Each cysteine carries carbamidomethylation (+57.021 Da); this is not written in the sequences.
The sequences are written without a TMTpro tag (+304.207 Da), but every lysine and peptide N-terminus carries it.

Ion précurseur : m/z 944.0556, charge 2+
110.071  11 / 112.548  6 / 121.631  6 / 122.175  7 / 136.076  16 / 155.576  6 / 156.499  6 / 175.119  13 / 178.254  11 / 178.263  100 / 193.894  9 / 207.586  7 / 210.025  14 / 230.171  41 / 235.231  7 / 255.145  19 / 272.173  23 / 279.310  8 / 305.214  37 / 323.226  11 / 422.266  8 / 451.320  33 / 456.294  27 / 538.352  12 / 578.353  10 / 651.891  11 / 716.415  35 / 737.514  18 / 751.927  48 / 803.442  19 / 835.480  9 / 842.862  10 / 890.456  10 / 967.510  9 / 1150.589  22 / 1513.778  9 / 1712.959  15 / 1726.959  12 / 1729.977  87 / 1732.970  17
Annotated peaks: y1 +R (175.119), y2 +P (272.173), y4 +AI (456.294), y7 +AFE (803.442), y10 +FAE (1150.589), b1 +K (737.514), b5++ (578.353), b6++ +F (651.891), b7++ +E (716.415), b8++ +A (751.927), b10 +IP (1712.959), y2-NH3 (255.145), intact tag (305.214)
Possible peptides: {"KFAEAFEAIPR": 0.99}
Modified residues: only the fixed ones
Formula: C76[13C]14H141N17[15N]4O22
Precursor mass error: +2.9 ppm
Intensity explained: 38%
Bond coverage: 8 of 10
Stretches of unproven order: F2-E4

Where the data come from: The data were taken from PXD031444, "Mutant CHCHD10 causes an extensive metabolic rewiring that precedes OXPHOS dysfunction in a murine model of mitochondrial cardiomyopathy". Sample species: Mus musculus. Sample details: material: heart. Protease used: trypsin. Instrument: Orbitrap Fusion Lumos, HCD.